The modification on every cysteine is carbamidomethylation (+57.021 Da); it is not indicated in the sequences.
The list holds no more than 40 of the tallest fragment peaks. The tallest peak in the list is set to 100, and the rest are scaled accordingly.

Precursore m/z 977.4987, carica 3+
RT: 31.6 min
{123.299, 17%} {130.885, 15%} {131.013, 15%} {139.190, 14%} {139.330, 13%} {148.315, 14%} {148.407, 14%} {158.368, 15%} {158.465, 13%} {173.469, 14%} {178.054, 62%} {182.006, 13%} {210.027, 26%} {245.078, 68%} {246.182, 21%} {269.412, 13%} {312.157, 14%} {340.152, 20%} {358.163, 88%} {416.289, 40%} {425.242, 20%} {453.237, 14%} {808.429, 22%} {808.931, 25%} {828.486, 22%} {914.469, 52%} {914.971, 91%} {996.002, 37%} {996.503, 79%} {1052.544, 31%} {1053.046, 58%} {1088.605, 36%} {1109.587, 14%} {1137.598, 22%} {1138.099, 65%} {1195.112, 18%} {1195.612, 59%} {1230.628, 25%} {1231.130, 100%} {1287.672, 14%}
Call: EDLIADGLLYPDAANRDPYPLSDGIVK
Est. probability: 99%
Modified residues: none
Matched intensity: 59%
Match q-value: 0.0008
Protein match: Putative hydroxylamine oxidoreductase hao (hao_2, A0A2C9CG41)
Location: 413-439
Species: Kuenenia stuttgartiensis
Measured neutral mass: 2929.474 Da
Termini: one end was not made by the enzyme
Order not fixed by the main ion series: E1-D2, G7-L8, P11-D12, A13-D17, P18-Y19, P20-D23, G24-I25, V26-K27
Peak annotations:
{123.299, 17%}(?) {130.885, 15%}(?) {131.013, 15%}(?) {139.190, 14%}(?) {139.330, 13%}(?) {148.315, 14%}(?) {148.407, 14%}(?) {158.368, 15%}(?) {158.465, 13%}(?) {173.469, 14%}(?) {178.054, 62%}(?) {182.006, 13%}(?) {210.027, 26%}(?) {245.078, 68%}(b2) {246.182, 21%}(y2) {269.412, 13%}(?) {312.157, 14%}(?) {340.152, 20%}(b3-H2O) {358.163, 88%}(b3) {416.289, 40%}(y4) {425.242, 20%}(?) {453.237, 14%}(b4-H2O) {808.429, 22%}(y15^2) {808.931, 25%}(y15^2 iso1) {828.486, 22%}(y8) {914.469, 52%}(y17^2) {914.971, 91%}(y17^2 iso1) {996.002, 37%}(y18^2) {996.503, 79%}(y18^2 iso1) {1052.544, 31%}(y19^2) {1053.046, 58%}(y19^2 iso1) {1088.605, 36%}(y10) {1109.587, 14%}(?) {1137.598, 22%}(y21^2) {1138.099, 65%}(?) {1195.112, 18%}(y22^2) {1195.612, 59%}(?) {1230.628, 25%}(y23^2) {1231.130, 100%}(?) {1287.672, 14%}(?)

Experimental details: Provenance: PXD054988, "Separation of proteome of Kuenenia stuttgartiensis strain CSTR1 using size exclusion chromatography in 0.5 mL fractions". The biological material was derived from Candidatus Kuenenia stuttgartensis. Conditions of this sample: run type: fraction series; strain: CSTR1; material: cell extract; extract: size exclusion fraction F17 (0.5 mL); fraction: F17. Proteins were digested with trypsin. The peptide ions were fragmented by HCD; the mass spectrometer was Orbitrap Fusion.